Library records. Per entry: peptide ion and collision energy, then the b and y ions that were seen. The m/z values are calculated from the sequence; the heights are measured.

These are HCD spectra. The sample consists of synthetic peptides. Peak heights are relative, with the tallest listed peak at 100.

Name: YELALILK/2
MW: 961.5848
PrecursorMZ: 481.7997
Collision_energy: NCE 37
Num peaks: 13
147.11 50 y1
243.69 1 y4++
260.20 100 y2
293.11 84 b2
373.28 46 y3
400.27 2 y7++
406.20 11 b3
477.23 7 b4
486.36 25 y4
557.40 32 y5
590.32 1 b5
670.49 45 y6
799.53 16 y7

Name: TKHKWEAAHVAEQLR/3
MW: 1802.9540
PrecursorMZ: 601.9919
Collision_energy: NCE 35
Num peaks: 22
175.12 46 y1
230.15 20 b2
288.20 4 y2
367.21 7 b3
416.26 12 y3
426.74 17 y7++
462.26 6 y8++
497.78 7 y9++
545.30 26 y4
562.30 6 y10++
594.82 7 b10++
616.34 100 y5
655.34 21 y11++
715.41 73 y6
719.38 29 y12++
787.91 10 y13++
852.47 27 y7
923.51 12 y8
952.50 10 b8
994.54 14 y9
1123.59 11 y10
1309.66 15 y11

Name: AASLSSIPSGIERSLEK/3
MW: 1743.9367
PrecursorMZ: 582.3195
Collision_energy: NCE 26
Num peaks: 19
143.08 11 b2
147.11 1 y1
230.11 11 b3
276.16 1 y2
343.20 2 b4
430.23 2 b5
509.78 1 y9++
558.31 39 y10++
614.85 8 y11++
632.37 1 y5
658.36 25 y12++
701.88 100 y13++
758.42 20 y14++
761.42 1 y6
801.94 49 y15++
837.46 3 y16++
931.52 1 y8
1018.55 1 y9
1115.61 10 y10

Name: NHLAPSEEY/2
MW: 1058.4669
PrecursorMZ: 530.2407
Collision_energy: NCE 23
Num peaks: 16
182.08 82 y1
252.11 7 b2
267.15 1 b5++
310.66 1 b6++
311.12 18 y2
365.19 14 b3
375.18 5 b7++
436.23 66 b4
439.70 17 b8++
527.20 1 y4
533.28 5 b5
620.32 14 b6
624.25 24 y5
695.29 1 y6
749.36 74 b7
878.40 100 b8

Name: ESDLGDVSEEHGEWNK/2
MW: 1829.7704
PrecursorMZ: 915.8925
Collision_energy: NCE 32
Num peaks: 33
147.11 13 y1
217.08 7 b2
261.16 32 y2
332.11 72 b3
445.19 7 b4
447.24 25 y3
502.21 4 b5
558.24 12 y9++
576.28 8 y4
607.78 12 y10++
617.24 13 b6
633.30 52 y5
665.29 5 y11++
693.80 24 y12++
716.31 5 b7
750.34 19 y13++
770.36 46 y6
807.86 9 y14++
851.37 5 y15++
899.40 26 y7
1028.44 19 y8
1061.43 3 b10
1115.48 100 y9
1198.49 5 b11
1214.54 40 y10
1255.51 5 b12
1329.57 26 y11
1384.55 7 b13
1386.59 82 y12
1499.68 9 y13
1570.63 2 b14
1614.70 5 y14
1684.67 3 b15

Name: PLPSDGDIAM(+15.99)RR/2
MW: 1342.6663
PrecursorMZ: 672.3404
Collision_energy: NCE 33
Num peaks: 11
175.12 29 y1
211.14 24 b2
417.72 52 y7++
510.26 19 b5
567.27 100 y10++
567.28 100 b6
623.81 12 y11++
662.38 21 y5
682.30 16 b7
834.43 10 y7
1133.54 10 y10

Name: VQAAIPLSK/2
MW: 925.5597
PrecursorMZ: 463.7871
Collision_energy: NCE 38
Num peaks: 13
147.11 5 y1
222.64 1 y4++
228.13 17 b2
234.14 39 y2
299.17 6 b3
347.23 8 y3
370.21 1 b4
444.28 100 y4
483.29 1 b5
557.37 6 y5
628.40 4 y6
699.44 11 y7
827.50 1 y8

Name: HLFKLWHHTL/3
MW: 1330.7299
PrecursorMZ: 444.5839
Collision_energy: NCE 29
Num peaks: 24
132.10 87 y1
233.15 35 y2
251.15 100 b2
263.66 5 b4++
320.20 28 b5++
347.18 7 y5++
370.21 26 y3
398.22 26 b3
403.72 6 y6++
413.24 9 b6++
467.77 17 y7++
481.77 36 b7++
507.27 24 y4
526.31 19 b4
541.30 25 y8++
550.30 42 b8++
597.84 15 y9++
600.82 19 b9++
639.40 9 b5
693.35 22 y5
806.43 9 y6
825.48 8 b6
934.53 7 y7
962.54 10 b7

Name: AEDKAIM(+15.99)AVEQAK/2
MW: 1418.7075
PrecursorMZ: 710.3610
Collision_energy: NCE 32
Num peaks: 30
147.11 48 y1
201.09 36 b2
218.15 47 y2
316.11 22 b3
346.21 32 y3
388.19 8 b7++
423.70 11 b8++
444.21 37 b4
473.24 9 b9++
475.25 59 y4
515.25 88 b5
537.76 8 b10++
552.81 51 y10++
574.32 27 y5
610.32 89 y11++
628.33 52 b6
637.31 11 b12++
645.36 60 y6
674.84 16 y12++
775.37 14 b7
792.39 73 y7
846.40 23 b8
905.48 80 y8
945.47 17 b9
976.51 100 y9
1074.51 13 b10
1104.61 9 y10
1202.57 9 b11
1219.64 10 y11
1273.61 4 b12